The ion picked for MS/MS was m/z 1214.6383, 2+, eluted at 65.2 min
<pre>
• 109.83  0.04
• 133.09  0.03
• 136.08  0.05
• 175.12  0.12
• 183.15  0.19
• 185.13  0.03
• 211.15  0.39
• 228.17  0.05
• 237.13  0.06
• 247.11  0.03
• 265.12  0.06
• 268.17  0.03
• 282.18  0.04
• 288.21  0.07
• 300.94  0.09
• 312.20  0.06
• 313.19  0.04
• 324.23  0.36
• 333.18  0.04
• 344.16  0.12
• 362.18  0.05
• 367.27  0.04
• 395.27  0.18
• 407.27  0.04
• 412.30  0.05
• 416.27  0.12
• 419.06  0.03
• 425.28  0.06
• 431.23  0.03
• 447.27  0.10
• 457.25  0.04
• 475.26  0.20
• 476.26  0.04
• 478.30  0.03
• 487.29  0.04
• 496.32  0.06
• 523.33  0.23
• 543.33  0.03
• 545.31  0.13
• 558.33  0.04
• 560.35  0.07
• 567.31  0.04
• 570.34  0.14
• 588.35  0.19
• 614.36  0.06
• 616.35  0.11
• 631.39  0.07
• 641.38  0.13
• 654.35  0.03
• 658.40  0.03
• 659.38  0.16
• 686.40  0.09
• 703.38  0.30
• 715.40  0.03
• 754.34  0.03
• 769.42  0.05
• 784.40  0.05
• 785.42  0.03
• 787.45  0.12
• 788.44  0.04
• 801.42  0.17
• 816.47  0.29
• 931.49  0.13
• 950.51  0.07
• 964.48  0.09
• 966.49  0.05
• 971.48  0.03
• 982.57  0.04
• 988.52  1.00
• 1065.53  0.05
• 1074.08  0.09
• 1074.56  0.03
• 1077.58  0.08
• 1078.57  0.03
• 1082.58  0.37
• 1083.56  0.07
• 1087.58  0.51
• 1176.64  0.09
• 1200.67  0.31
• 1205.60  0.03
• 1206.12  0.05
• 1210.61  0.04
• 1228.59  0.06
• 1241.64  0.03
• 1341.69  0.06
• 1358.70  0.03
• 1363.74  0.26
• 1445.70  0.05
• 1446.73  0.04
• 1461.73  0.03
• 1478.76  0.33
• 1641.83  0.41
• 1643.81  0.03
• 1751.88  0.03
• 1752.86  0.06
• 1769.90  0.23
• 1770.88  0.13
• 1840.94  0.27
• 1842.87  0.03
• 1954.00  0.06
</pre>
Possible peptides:
- YTPLLAQYDYLVGDISAEQLR [confident, 99%]
Calculated monoisotopic mass: 2427.2322 Da; Backbone bonds with an ion: 19 of 20; Measured neutral mass: 2427.262 Da; Stretches of unproven order: Y1-T2
Peak annotations: 988.52 [y9] | 1087.58 [y10] | 1641.83 [y14] | 211.15 [internal PL] | 1082.58 [y19++] | 324.23 [internal PLL] | 1478.76 [y13] | 1200.67 [y11] | 703.38 [y6] | 816.47 [y7] | 1840.94 [y16] | 1363.74 [y12] | 523.33 [internal PLLAQ] | 1769.90 [y15] | 475.26 [b4] | 588.35 [b5] | 183.15 [internal PL-CO] | 395.27 [internal PLLA] | 659.38 [b6] | 570.34 [b5-H2O] | 641.38 [b6-H2O] | 931.49 [y8] | 545.31 [y4] | 344.16 [b3-H2O] | 787.45 [b7] | 416.27 [y3] | 175.12 [y1] | 616.35 [y5] | 447.27 [a4] | 686.40 [internal PLLAQY] | 950.51 [b8] | 560.35 [a5] | 288.21 [y2] | 631.39 [a6] | 265.12 [b2] | 1341.69 [b11] | 237.13 [a2] | 1752.86 [y15-NH3] | 1228.59 [b10] | 312.20 [internal TPL] | 425.28 [internal TPLL] | 1954.00 [y17] | 136.08 [Imm-Y] | 1206.12 [p-NH3++] | 769.42 [b7-H2O] | 362.18 [b3] | 1065.53 [b9] | 313.19 [internal LAQ] | 457.25 [b4-H2O] | 476.26 [internal LAQY] | 1461.73 [y13-NH3] | 247.11 [b2-H2O] | 185.13 [internal LA] | 971.48 [y9-NH3] | 1751.88 [y15-H2O]

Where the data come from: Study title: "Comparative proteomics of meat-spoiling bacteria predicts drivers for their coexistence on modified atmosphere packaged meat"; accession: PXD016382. Experimental condition: material: bacterial cells; medium: meat simulation medium; time: exponential growth phase. Protein cleavage by trypsin. Spectra were acquired by HCD fragmentation; the instrument was Q Exactive HF-X.